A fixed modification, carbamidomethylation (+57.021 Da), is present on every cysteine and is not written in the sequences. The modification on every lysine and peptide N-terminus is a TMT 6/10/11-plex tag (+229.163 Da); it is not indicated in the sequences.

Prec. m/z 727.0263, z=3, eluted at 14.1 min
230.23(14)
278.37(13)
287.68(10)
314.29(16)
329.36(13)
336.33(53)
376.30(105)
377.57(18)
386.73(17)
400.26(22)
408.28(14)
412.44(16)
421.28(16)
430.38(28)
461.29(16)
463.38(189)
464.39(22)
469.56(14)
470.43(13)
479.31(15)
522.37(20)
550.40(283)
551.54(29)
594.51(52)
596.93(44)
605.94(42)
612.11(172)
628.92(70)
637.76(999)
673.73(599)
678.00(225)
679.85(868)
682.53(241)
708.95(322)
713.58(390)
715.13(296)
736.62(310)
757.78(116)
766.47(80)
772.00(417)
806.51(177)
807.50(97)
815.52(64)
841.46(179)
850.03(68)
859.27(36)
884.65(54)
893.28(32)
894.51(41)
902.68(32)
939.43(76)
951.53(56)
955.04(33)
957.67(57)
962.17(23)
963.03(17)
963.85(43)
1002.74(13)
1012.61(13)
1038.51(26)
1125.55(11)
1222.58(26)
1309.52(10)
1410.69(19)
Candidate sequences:
* TS(+79.97)RDTSPSSGSAVSSSK (65%)
* T(+79.97)SRDTSPSSGSAVSSSK (30%)
Peaks accounted for, taking the likeliest candidate: 336.33 (b(4)-H3PO4(2+)), 376.30 (y(1)), 400.26 (b(2)-H3PO4), 430.38 (b(6)-H3PO4(2+)), 463.38 (y(2)), 464.39 (y(2)+i), 550.40 (y(3)), 551.54 (y(3)+i), 594.51 (b(10)-H3PO4(2+)), 605.94 (b(9)-H2O(2+)), 612.11 (y(11)(2+)), 637.76 (b(11)-H3PO4(2+)), 673.73 (b(12)-H3PO4(2+)), 678.00 (b(11)-H2O(2+)), 713.58 (b(12)-H2O(2+)), 736.62 (y(5)), 766.47 (b(14)-H3PO4(2+)), 772.00 (b(13)(2+)), 806.51 (b(14)-H2O(2+)), 807.50 (y(6)), 815.52 (b(14)(2+)), 841.46 (y(15)(2+)), 850.03 (b(15)-H2O(2+)), 894.51 (y(7)), 902.68 (b(16)(2+)), 939.43 (b(6)-H2O), 951.53 (y(8)), 957.67 (b(6)), 1038.51 (y(9)), 1222.58 (y(11))

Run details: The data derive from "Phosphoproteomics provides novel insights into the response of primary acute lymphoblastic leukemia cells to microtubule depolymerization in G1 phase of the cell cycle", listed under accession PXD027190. The sample is from Homo sapiens. The study asks which protein expression and phosphorylation changes follow microtubule depolymerization by vincristine in G1-phase primary acute lymphoblastic leukemia cells. Elutriated G1 cells were treated with vehicle or vincristine for 12 h, with or without palbociclib pretreatment to block death induction, in biological triplicate and measured by TMT-multiplexed phosphoproteomics and total proteomics. Experimental condition: strain: ALL-5 primary acute lymphoblastic leukemia cells; material: cells (G1 phase, elutriated); health: acute lymphoblastic leukemia; medium: Iscove's Modified Dulbecco's Medium with supplements; extract: phosphopeptide enriched (TiO2 and Fe-NTA). Peptides were produced with trypsin as the protease. These spectra were measured on Orbitrap Fusion Lumos. Fragment masses are of low resolution, good to about 0.5 m/z.